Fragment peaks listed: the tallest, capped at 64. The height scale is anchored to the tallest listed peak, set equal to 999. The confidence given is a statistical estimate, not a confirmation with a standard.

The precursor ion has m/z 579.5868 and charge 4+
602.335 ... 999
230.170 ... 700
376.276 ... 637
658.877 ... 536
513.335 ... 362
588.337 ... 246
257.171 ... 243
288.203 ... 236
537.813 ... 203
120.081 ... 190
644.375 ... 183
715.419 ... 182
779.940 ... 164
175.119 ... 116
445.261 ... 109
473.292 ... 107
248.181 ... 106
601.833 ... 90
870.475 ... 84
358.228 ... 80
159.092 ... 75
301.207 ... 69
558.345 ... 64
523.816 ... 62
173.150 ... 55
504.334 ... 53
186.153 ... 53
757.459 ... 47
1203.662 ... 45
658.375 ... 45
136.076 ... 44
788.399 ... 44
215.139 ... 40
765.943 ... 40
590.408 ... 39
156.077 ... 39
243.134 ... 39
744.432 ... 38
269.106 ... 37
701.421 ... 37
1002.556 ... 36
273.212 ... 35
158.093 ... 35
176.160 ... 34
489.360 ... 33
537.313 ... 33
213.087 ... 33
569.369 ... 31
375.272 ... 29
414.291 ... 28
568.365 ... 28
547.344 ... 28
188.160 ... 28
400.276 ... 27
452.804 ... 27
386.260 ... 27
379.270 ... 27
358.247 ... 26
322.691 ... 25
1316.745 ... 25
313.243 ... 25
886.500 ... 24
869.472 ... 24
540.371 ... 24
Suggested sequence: (tmt)-QK(tmt)TEEELLEIMHK(tmt), probability 99%
Elemental formula: C94[13C]12H178N21[15N]3O30S
Precursor error: +0.3 ppm
Ions assigned:
| m/z | ion |
|---|---|
| 215.139 | int(EL-CO) |
| 230.170 | tag ion |
| 243.134 | int(EL) |
| 257.171 | y2(2+) |
| 269.106 | int(MH) |
| 322.691 | y3(2+) |
| 358.228 | b1 |
| 358.247 | b2(2+) |
| 376.276 | y1 |
| 473.292 | b4(2+) |
| 513.335 | y2 |
| 537.813 | b5(2+) |
| 602.335 | b6(2+) |
| 644.375 | y3 |
| 658.877 | b7(2+) |
| 715.419 | b8(2+) |
| 757.459 | y4 |
| 779.940 | b9(2+) |
| 869.472 | y5-NH3 |
| 886.500 | y5 |
| 1203.662 | b6 |
| 1316.745 | b7 |

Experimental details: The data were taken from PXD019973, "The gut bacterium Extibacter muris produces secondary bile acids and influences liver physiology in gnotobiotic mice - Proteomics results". The sample material stems from Mus musculus. Digest: trypsin. Instrument used: Q Exactive HF.